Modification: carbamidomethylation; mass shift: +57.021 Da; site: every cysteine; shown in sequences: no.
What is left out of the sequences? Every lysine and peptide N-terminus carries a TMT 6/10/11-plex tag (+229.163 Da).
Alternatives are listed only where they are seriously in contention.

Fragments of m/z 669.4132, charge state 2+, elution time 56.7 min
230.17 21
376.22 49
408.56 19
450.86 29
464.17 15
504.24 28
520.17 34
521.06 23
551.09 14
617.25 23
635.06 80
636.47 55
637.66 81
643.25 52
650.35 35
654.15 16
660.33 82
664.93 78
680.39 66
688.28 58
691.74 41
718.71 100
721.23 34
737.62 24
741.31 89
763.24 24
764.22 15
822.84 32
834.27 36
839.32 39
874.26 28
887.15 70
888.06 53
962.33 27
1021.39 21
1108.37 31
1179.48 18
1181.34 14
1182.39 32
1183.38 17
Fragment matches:
m/z 376.22: y1+
m/z 504.24: y2+
m/z 617.25: y3+
m/z 688.28: y4+
m/z 874.26: y6+
m/z 1021.39: y7+
m/z 464.17: b2+
m/z 551.09: b3+
m/z 650.35: b4+
m/z 721.23: b5+
m/z 834.27: b6+
m/z 962.33: b7+
m/z 660.33: precursor-H2O++
Potential peptides:
1) SFSVALQK - very strong
PTMs: only the fixed ones | Elemental formula: C56[13C]8H106N12[15N]2O16 | Theoretical neutral mass: 1336.8120 Da | Precursor mass error: -0.1 ppm | Explained intensity: 28% | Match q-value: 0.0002 | Protein's organism: Mus musculus | Observed mass: 1336.812 Da

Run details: The sample comes from Mus musculus. The protein sample was treated with trypsin for digestion. How were the ions fragmented? By CID. Low-resolution MS/MS; allow 0.5 m/z on fragment masses.